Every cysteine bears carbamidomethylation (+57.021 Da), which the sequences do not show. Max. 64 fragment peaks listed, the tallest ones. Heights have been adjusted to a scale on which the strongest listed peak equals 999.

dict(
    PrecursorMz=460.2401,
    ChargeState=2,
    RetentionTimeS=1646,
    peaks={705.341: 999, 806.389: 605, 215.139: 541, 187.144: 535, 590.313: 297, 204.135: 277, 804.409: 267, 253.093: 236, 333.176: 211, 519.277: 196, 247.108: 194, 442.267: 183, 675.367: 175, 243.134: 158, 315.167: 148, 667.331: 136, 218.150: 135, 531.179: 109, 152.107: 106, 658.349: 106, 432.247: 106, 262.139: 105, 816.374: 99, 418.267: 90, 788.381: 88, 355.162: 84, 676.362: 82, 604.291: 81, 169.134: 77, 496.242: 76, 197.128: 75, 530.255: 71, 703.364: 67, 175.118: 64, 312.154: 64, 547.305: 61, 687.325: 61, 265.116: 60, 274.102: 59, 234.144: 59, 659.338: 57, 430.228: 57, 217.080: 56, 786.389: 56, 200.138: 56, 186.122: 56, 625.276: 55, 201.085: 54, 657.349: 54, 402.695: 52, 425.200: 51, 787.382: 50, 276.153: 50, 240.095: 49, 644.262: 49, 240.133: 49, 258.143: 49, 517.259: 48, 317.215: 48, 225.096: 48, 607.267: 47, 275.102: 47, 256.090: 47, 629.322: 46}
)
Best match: LTDASVEGK
Chance of being right: 99%
Theoretical neutral mass: 918.4658 Da; Precursor mass error: -0.2 ppm; Explained intensity: 54%; Backbone bonds with an ion: 7 of 8; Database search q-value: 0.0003; Protein: DNA-directed RNA polymerase subunit beta' (rpoC, O67763); Protein's organism: Aquifex aeolicus; Measured neutral mass: 918.466 Da; Termini: one end was not made by the enzyme
Ions assigned: y2-18 (186.122), a2 (187.144), b2-18 (197.128), y2 (204.135), b2 (215.139), internal TD (217.080), internal ASV-18 (240.133), internal DAS-18 (256.090), internal ASV (258.143), internal DAS (274.102), b3-18 (312.154), y3-18 (315.167), y3 (333.176), y4 (432.247), y5 (519.277), y6 (590.313), y7-18 (687.325), y7 (705.341), y8-18 (788.381), y8 (806.389)

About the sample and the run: This sample is of Aquifex aeolicus origin. Sample conditions: strain: VF5; material: cells; medium: SME mineral medium with thiosulfate under H2/CO2; time: late exponential phase; extract: total protein extract (5% SDS), S-Trap digestion. The digestion used trypsin. The peptide ions were fragmented by HCD; the mass spectrometer was Q Exactive.